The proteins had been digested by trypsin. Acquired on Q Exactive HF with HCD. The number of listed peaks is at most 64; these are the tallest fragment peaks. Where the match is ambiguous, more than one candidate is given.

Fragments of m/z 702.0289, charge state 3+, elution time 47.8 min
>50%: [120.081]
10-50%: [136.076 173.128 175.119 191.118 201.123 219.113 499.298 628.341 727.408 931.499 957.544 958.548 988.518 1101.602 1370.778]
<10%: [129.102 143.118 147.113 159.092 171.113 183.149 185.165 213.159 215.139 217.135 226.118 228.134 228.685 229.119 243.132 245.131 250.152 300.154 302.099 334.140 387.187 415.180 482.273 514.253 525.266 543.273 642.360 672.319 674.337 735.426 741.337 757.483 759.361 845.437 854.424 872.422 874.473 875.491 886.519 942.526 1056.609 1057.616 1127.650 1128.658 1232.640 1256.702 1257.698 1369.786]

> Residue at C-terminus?
Arginine (R)

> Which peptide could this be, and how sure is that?
SLADGVESIMLGGFVEPQVR (high, 99%)

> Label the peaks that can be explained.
{"Imm-F": 120.081, "y9": 988.518, "y4": 499.298, "y5": 628.341, "a2": 173.128, "y6": 727.408, "b2": 201.123, "y8": 931.499, "y1": 175.119, "y10": 1101.602, "y7": 874.473, "y11": 1232.640, "b9-H2O": 854.424, "int(VE)": 229.119, "b8-H2O": 741.337, "int(IM-CO)": 217.135, "int(LG-CO)": 143.118, "int(LAD)": 300.154, "int(QV)": 228.134, "y4-NH3": 482.273, "y4 2+": 250.152, "int(PQ)": 226.118, "b4": 387.187, "b7": 672.319, "b6-H2O": 525.266, "int(LG)": 171.113, "int(IM)": 245.131, "b6": 543.273}

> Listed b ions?
b2, b4, b6 and b7.